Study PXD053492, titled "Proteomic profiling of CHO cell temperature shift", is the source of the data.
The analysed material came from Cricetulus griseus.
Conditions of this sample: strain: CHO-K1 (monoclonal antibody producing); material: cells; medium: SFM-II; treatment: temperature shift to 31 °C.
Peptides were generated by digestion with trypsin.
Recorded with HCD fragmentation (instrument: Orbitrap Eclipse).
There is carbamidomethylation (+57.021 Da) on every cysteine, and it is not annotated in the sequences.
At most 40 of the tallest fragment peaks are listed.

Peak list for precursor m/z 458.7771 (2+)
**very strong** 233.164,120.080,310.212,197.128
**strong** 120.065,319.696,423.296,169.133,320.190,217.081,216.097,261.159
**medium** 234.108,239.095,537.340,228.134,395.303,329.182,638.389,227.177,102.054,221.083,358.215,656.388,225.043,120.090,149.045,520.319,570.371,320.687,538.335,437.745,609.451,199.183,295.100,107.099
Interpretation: LFPVLLNT (prob. 98%)
Modified residues: none; Monoisotopic mass: 915.5430 Da; Intensity explained: 77%; Backbone bonds with an ion: 5 of 7; Measured neutral mass: 915.540 Da
Annotation: 233.164 a2, 120.080 imm. F, 310.212 internal PVL, 197.128 internal PV, 120.065 y1, 423.296 internal PVLL, 169.133 internal PV-CO, 217.081 y2-NH3, 216.097 y2-H2O, 261.159 b2, 234.108 y2, 537.340 internal PVLLN, 228.134 internal LN, 329.182 y3-H2O, 638.389 y6-H2O, 227.177 internal LL, 102.054 y1-H2O, 358.215 b3, 656.388 y6, 570.371 b5